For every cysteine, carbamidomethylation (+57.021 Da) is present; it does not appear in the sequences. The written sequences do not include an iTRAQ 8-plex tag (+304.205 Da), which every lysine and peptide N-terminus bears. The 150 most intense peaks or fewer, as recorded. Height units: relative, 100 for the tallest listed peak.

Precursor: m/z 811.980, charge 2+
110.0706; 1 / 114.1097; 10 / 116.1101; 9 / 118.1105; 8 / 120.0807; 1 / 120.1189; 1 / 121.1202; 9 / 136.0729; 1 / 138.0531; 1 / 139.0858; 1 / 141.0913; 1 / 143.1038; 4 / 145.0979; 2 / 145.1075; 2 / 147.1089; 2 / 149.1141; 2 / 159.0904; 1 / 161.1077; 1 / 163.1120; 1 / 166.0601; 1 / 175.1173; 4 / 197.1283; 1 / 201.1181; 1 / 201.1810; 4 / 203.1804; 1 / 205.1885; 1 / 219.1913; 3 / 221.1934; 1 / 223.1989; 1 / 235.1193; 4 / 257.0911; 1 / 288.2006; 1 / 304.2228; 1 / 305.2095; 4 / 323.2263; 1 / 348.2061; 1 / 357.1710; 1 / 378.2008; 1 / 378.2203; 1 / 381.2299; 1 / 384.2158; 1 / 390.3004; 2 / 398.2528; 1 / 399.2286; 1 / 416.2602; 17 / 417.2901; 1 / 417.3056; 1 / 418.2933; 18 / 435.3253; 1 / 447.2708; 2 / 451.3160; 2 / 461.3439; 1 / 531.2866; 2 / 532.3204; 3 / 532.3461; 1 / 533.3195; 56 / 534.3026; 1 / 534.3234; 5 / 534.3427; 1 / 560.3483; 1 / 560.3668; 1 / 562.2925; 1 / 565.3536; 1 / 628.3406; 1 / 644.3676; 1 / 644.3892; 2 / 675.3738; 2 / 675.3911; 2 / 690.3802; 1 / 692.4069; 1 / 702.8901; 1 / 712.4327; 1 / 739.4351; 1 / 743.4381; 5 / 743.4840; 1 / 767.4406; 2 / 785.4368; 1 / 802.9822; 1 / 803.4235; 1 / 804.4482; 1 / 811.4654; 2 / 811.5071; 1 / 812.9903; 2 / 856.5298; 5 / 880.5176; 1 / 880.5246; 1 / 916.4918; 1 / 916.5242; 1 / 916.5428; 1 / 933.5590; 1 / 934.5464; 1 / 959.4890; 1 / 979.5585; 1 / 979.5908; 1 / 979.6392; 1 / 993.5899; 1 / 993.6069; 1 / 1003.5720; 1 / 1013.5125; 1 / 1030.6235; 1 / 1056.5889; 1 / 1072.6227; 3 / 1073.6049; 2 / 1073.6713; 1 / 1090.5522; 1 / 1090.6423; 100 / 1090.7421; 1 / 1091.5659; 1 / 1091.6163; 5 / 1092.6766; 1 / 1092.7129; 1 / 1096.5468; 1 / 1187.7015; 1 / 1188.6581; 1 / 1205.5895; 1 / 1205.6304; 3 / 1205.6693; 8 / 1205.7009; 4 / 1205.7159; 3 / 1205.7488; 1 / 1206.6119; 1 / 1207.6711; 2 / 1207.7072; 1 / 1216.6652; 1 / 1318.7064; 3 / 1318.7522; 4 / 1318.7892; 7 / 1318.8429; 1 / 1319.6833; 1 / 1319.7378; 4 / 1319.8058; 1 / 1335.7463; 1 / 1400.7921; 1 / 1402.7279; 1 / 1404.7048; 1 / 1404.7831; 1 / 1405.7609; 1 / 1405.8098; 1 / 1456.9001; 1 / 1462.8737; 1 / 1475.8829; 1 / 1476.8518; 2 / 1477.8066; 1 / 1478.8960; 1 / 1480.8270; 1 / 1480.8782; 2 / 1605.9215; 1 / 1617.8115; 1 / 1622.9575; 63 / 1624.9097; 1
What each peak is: y1 +R 175.1173 | y2 +L 288.2006 | y3 +Q 416.2602 | y4 +D 531.2866 | y5 +L 644.3676 | y6 +V 743.4381 | y7 +L 856.5298 | y8 +H 993.5899 | y9 +P 1090.6423 | y10 +D 1205.6693 | b1 +L 418.2933 | b2 +D 533.3195 | b4 +PH 767.4406 | b5 +L 880.5176 | b6 +V 979.5908 | b7 +L 1092.6766 | b8 +D 1207.7072 | b9 +Q 1335.7463 | y3-H2O 398.2528 | y3-NH3 399.2286 | y9-H2O 1072.6227 | y9-NH3 1073.6049 | y10-NH3 1188.6581 | b9-NH3 1318.7522 | a1 390.3004 | a4 739.4351 | prec-H2O++ 802.9822 | prec 1622.9575 | PH internal 235.1193 | PHLV internal 447.2708 | imm H 110.0706 | tag ion 305.2095 | reporter ion 114.1097 | reporter ion 116.1101 | reporter ion 118.1105 | reporter ion 120.1189 | reporter ion 121.1202 | b2 isotope 534.3234
Match: LDPHLVLDQLR
Estimated confidence: 99%
Competing matches: none in contention
PTMs: only the fixed ones; Elemental formula: C66[13C]7H123N20[15N]O20; Calculated mass: 1621.9458 Da; Intensity explained: 72%; Bond coverage: 10 of 10; Precursor neutral mass: 1621.945 Da

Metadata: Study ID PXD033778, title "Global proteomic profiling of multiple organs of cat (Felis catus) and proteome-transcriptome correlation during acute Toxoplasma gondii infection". Sample origin: Felis catus. Sample conditions: time: 7 days post-infection. The digestion used trypsin. These spectra were measured on TripleTOF 5600.